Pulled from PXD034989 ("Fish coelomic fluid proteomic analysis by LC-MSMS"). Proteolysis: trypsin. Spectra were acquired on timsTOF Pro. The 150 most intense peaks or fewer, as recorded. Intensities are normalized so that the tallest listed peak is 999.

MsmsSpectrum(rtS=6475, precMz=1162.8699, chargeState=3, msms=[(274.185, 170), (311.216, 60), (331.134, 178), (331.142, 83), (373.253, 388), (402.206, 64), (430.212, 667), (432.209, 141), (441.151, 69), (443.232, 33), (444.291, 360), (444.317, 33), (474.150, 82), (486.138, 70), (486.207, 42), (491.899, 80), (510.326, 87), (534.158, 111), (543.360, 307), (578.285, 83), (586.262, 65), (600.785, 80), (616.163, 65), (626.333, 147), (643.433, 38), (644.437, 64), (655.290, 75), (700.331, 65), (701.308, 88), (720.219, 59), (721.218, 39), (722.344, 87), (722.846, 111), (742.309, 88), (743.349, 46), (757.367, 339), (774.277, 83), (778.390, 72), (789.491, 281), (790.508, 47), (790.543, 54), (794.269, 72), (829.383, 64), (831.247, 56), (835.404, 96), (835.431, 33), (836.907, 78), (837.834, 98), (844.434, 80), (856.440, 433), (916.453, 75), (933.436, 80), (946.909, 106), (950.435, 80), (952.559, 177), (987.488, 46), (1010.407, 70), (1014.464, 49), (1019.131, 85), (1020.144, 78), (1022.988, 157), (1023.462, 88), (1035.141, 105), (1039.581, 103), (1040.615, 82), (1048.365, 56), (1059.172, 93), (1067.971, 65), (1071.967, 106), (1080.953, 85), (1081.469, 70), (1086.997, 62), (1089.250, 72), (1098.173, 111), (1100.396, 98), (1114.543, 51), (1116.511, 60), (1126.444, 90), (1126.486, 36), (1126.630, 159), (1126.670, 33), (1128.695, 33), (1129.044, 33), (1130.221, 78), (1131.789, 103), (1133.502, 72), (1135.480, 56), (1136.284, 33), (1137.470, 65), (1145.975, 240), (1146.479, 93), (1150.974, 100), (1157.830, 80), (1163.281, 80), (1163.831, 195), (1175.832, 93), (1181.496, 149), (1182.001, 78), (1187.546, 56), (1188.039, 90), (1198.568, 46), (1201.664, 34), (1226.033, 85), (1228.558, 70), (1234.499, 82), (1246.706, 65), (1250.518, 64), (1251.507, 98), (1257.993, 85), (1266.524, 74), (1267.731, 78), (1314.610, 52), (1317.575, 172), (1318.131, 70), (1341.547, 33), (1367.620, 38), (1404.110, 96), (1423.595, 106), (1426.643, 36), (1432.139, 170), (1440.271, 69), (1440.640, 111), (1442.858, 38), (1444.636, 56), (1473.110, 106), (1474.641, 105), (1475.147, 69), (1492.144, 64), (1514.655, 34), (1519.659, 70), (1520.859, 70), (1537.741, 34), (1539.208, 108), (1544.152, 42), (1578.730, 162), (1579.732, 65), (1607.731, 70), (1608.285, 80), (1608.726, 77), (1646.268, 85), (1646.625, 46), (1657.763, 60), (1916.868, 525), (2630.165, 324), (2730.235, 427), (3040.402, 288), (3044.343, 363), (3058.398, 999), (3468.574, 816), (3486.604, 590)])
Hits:
1) C(+57.02)GLVPVMVEQSNQQSC(+57.02)NDGGEASSYFVVAVVR	firm, 99%
Mods: carbamidomethylation on C1 and carbamidomethylation on C16
Chemical formula: C146H232N42O51S3
Calculated mass: 3485.6014 Da
Cleavages seen: 20 of 31
Measured neutral mass: 3485.588 Da
Residues whose order the peaks leave open: C1-L3, P5-V6, E9-Q10, S11-N12, D18-A22, F26-V27, V31-R32
Peak assignments:
274.185 → y2 +VR
373.253 → y3 +V
444.291 → y4 +A
543.360 → y5 +V
789.491 → y7 +FV
952.559 → y8 +Y
1039.581 → y9 +S
1126.630 → y10 +S
778.390 → y15²⁺
835.404 → y16²⁺ +N
1916.868 → y18 +SC(+57.02)
1022.988 → y19²⁺ +Q
1086.997 → y20²⁺ +Q
1187.546 → y22²⁺ +SN
2730.235 → y25 +VEQ
1578.730 → y29²⁺
331.142 → b3 +C(+57.02)GL
430.212 → b4 +V
626.333 → b6 +PV
757.367 → b7 +M
856.440 → b8 +V
1314.610 → b12
1657.763 → b15 +QQS
1537.741 → y15-H2O
950.435 → y18-NH3²⁺
1014.464 → y19-NH3²⁺
3040.402 → y28-NH3
3486.604 → p
1188.039 → y22²⁺ M+1